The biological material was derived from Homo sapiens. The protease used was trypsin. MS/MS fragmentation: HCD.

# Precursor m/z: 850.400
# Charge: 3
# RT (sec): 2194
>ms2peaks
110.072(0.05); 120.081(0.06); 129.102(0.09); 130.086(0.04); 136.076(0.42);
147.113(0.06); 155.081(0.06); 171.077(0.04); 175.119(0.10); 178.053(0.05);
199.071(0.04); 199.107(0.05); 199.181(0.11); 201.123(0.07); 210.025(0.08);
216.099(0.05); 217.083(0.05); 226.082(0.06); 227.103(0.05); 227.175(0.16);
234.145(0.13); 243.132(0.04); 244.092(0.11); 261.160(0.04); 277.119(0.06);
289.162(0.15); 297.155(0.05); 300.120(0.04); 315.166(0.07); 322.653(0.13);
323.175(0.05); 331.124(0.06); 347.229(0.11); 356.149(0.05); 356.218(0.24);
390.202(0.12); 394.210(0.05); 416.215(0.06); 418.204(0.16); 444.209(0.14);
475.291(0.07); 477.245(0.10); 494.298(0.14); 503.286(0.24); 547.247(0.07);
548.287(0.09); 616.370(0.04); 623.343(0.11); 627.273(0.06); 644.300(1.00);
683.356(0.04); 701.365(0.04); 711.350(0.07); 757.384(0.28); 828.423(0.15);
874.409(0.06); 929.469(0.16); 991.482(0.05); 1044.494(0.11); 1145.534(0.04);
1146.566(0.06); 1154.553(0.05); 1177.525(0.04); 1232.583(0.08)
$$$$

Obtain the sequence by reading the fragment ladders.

At charge 3+, a precursor m/z of 850.400 gives a neutral mass of 2548.178 Da.

y fragments, read from the C-terminus, starting with one water and one proton (19.018):
y1 175.119: +156.101 = R
y(n) 289.162: +114.043 = a gap consistent with N, or G + G
y(n) 418.204: +129.042 = E
y(n) 547.247: +129.043 = E
y(n) 644.300: +97.053 = P
y(n) 757.384: +113.084 = L/I
y(n) 828.423: +71.039 = A
y(n) 929.469: +101.046 = T
y(n) 1044.494: +115.025 = D
y(n) 1145.534: +101.040 = T
y(n) 1232.583: +87.049 = S
How far from the last y ion to MH+? 1316.60 = residues not identified by this step

b ladder, read from the N-terminal end, beginning with a proton (1.007):
b2 201.123: +200.116 = a gap consistent with L/I + S, or T + V
b3 315.166: +114.043 = N
b4 444.209: +129.043 = E
b(n) 991.482: +547.273 = residues not identified by this step
b(n) 1154.553: +163.071 = Y

b 1154.553 plus y 1232.583 differs from the neutral mass plus two protons by 163.06 = Y

Putting the steps together: <200.116>NE<547.273>YYSTDTALPEE<114.043>R. This is not a full sequence. Read L as L or I.

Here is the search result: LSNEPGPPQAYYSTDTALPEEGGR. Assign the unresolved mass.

200.116 Da is LS, whose residues add up to 200.116.
547.273 Da is PGPPQA, whose residues add up to 547.275.
114.043 Da is GG, whose residues add up to 114.043.
Whole peptide: calculated 2548.172 Da, measured 2548.178.

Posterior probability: 0.99
Fragment matches: 175.12 [y_1], 289.16 [y_3], 418.20 [y_4], 547.25 [y_5], 644.30 [y_6], 322.65 [y_6(2+)], 757.38 [y_7], 828.42 [y_8], 929.47 [y_9], 1044.49 [y_10], 1145.53 [y_11], 1232.58 [y_12], 201.12 [b_2], 315.17 [b_3], 444.21 [b_4], 991.48 [b_10], 1154.55 [b_11], 627.27 [y_6-17], 297.16 [b_3-18], 416.22 [a_4], 155.08 [internal-PG], 199.07 [internal-TD-18], 199.11 [internal-EP-28], 216.10 [internal-NE-28], 217.08 [internal-TD], 226.08 [internal-NE-18], 227.10 [internal-EP], 244.09 [internal-NE], 331.12 [internal-SNE], 394.21 [internal-PPQA], 477.25 [internal-PGPPQ], 548.29 [internal-PGPPQA], 136.08 [Imm-Y]